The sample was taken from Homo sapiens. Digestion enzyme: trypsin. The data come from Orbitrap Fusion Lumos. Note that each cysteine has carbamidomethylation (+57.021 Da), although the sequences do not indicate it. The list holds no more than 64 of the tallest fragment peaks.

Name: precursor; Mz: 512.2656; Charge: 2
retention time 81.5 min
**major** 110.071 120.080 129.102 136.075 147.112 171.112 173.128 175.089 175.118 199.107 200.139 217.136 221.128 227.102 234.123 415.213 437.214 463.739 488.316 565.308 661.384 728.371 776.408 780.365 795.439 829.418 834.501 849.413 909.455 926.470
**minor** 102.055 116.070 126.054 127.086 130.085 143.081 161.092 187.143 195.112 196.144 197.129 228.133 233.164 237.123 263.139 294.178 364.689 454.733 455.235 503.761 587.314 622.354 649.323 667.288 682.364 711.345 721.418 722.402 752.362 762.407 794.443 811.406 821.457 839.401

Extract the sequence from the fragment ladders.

Converting the precursor at m/z 512.2656 (2+) to neutral mass gives 1022.517 Da.

The y series is read from the C-terminus and starts from water plus a proton (19.018):
y1 175.118: +156.100 = R
y3 437.214: +262.096 = possibly D + F, or M + M (order not shown)
y4 565.308: +128.094 = K
y5 728.371: +163.063 = Y
y6 829.418: +101.047 = T
y7 926.470: +97.052 = P
Final y -> MH+: 97.05 = P

From the N-terminus, the b series, with one proton (1.007) as its origin:
b2 195.112: +194.105 = maybe P + P
b 587.314: +392.202 = residues left unassigned
b 849.413: +262.099 = possibly D + F, or M + M (order not shown)
From the last b ion up to MH+ less water: 156.10 = R

Reading, N- to C-terminus: PPTYK(262.099 Da)R (unresolved stretches are given as masses).

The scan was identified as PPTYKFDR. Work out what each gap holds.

262.099 Da is FD, whose residues add up to 262.095.
Whole peptide: calculated 1022.519 Da, measured 1022.517.

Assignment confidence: high, 99%
Fragment assignments:
175.118,y1
437.214,y3
565.308,y4
728.371,y5
364.689,y5^2
829.418,y6
415.213,y6^2
926.470,y7
463.739,y7^2
195.112,b2
587.314,b5
849.413,b7
711.345,y5-NH3
811.406,y6-H2O
454.733,y7-H2O^2
171.112,internal PT-CO
199.107,internal PT
752.362,internal PTYKFD
120.080,imm. F
136.075,imm. Y
455.235,y7-H2O^2 M+1